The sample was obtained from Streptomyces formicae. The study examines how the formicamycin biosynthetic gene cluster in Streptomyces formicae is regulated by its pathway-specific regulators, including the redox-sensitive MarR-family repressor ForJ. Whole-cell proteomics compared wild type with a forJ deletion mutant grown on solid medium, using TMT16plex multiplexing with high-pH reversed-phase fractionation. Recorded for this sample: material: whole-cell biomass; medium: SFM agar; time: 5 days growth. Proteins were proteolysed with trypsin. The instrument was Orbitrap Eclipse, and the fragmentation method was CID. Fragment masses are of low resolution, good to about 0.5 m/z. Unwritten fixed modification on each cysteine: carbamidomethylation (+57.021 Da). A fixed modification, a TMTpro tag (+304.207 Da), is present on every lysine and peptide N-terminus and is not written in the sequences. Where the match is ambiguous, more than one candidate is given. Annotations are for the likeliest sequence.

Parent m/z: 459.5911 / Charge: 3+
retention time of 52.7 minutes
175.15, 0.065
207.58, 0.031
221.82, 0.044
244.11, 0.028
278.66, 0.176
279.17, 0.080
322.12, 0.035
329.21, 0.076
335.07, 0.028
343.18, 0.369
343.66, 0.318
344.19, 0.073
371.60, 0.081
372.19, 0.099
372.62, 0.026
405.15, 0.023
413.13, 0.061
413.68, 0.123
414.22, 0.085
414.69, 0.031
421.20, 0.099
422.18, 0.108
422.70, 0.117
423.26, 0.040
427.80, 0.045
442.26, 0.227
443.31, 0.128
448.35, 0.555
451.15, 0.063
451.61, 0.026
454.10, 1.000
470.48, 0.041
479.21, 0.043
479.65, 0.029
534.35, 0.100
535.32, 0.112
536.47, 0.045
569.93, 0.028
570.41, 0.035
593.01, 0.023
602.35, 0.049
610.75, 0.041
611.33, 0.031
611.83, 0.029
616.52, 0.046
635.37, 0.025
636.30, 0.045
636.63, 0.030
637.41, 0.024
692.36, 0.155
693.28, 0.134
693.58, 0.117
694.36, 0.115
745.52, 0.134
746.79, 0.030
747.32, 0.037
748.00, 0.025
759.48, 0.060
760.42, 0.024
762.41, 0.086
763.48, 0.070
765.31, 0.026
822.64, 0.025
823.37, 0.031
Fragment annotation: [(175.15, "y1 +R"), (322.12, "y2 +F"), (421.20, "y3 +V"), (534.35, "y4 +L"), (635.37, "y5 +T"), (692.36, "y6 +G"), (442.26, "b1 +H"), (278.66, "b2++ +N"), (343.18, "b3++ +E"), (372.19, "b4++ +G"), (422.70, "b5++ +T"), (414.22, "a1"), (413.68, "b5-NH3++ or b5-H2O++")]
Proposed peptide: HNEGTLVFR (0.99)
Modified residues: only the fixed ones
Molecular formula: C55[13C]7H98N16[15N]2O17
Calculated monoisotopic mass: 1375.7533 Da
Share of listed intensity explained: 27%
Cleavages seen: 8 of 8
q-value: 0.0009
Organism: Streptomyces formicae
Observed mass: 1375.751 Da
Order taken from the database: none